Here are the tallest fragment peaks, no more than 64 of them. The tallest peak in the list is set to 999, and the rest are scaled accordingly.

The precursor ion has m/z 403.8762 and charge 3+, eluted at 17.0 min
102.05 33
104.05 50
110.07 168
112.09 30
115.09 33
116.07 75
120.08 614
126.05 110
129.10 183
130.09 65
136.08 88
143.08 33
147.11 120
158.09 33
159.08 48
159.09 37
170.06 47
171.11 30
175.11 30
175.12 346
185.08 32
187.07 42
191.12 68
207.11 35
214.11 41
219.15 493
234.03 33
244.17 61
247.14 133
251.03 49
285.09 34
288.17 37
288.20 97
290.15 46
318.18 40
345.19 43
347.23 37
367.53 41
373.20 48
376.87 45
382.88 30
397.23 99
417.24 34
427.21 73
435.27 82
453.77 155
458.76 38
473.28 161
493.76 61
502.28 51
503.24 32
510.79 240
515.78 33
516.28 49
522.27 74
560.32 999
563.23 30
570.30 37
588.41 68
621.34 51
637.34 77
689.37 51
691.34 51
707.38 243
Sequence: [Acetyl]-M[Oxidation]NIRPLHDR
Estimated confidence: very high, 99%
Other candidates: none
Formula: C50H84N18O15S | Precursor mass error: -1.4 ppm | Cleavages seen: 7 of 8 | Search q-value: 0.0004
Annotation: immonium M 104.05; immonium H 110.07; immonium R-NH3 112.09; y1-NH3 158.09; y1 175.12; y3^2 214.11; y2 290.15; y6^2 397.23; y3 427.21; y7^2 453.77; y8-NH3^2 502.28; y8^2 510.79; y5 637.34

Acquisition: Protein cleavage by trypsin. Spectra from Orbitrap Exploris 480, fragmentation method HCD.